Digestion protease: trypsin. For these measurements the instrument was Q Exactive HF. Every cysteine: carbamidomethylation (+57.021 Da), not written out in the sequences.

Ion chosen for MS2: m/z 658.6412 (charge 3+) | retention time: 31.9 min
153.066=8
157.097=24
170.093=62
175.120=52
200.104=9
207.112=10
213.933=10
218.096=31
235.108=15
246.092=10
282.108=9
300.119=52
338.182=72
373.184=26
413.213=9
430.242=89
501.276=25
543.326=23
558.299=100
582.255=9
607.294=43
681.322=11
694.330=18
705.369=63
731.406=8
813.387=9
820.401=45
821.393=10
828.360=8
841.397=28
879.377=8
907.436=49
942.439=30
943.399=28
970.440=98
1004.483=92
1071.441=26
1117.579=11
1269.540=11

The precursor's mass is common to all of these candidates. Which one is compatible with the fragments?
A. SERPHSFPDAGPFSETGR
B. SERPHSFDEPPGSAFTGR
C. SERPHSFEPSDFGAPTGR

C

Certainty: near certain, 99%
Ions assigned: [(558.299, "y(6)"), (970.440, "b(8)"), (1004.483, "y(10)"), (430.242, "y(4)"), (705.369, "y(7)"), (300.119, "PSD internal"), (175.120, "y(1)"), (907.436, "y(9)"), (820.401, "y(8)"), (607.294, "b(5)"), (942.439, "a(8)"), (841.397, "b(7)"), (373.184, "b(3)"), (501.276, "y(5)"), (694.330, "b(6)"), (235.108, "SF internal"), (1269.540, "b(11)"), (207.112, "y(4)-NH3++"), (282.108, "PSD-H2O internal"), (413.213, "y(4)-NH3")]